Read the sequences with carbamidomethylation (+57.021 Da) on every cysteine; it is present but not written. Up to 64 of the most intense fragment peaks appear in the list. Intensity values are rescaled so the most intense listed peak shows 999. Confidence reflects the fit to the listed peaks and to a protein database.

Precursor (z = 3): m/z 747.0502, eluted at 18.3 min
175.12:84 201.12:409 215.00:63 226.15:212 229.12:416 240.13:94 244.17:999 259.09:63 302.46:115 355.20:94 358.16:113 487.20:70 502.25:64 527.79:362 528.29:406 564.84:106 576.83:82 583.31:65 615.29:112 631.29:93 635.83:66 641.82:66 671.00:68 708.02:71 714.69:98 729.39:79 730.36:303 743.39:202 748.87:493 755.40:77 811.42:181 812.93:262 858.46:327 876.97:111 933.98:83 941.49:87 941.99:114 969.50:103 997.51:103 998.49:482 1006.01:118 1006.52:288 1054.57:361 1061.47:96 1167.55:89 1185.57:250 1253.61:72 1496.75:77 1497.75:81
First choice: VEEEKKPESEPVKVEEEPK, near certain
Modifications: none
Share of listed intensity explained: 84%
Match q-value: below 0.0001
Precursor neutral mass: 2238.129 Da
Order taken from the database: V1-E2, P7-E8, S9-E10, P18-K19
Labelled peaks: 201.12 a2, 226.15 y2-H2O, 229.12 b2, 244.17 y2, 259.09 int(EE), 355.20 y3-H2O, 358.16 b3, 487.20 b4, 502.25 y4, 527.79 y9++, 528.29 y9++ M+1, 583.31 y10-H2O++, 615.29 b5, 631.29 y5, 635.83 y11++, 641.82 b11++, 730.36 y6, 743.39 b6, 748.87 y13++, 755.40 b13++, 812.93 y14++, 858.46 y7, 876.97 y15++, 933.98 b16++, 941.49 y16++, 941.99 y16++ M+1, 969.50 b8, 997.51 y17-NH3++, 998.49 b17++, 1006.01 y17++, 1054.57 y9, 1167.55 b10-H2O, 1185.57 b10, 1253.61 y11-NH3, 1496.75 y13, 1497.75 y13 M+1

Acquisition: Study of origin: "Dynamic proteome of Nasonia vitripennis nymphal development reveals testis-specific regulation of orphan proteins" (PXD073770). Sample origin: Nasonia vitripennis. The enzyme used for digestion was trypsin. The mass spectrometer was Q Exactive HF.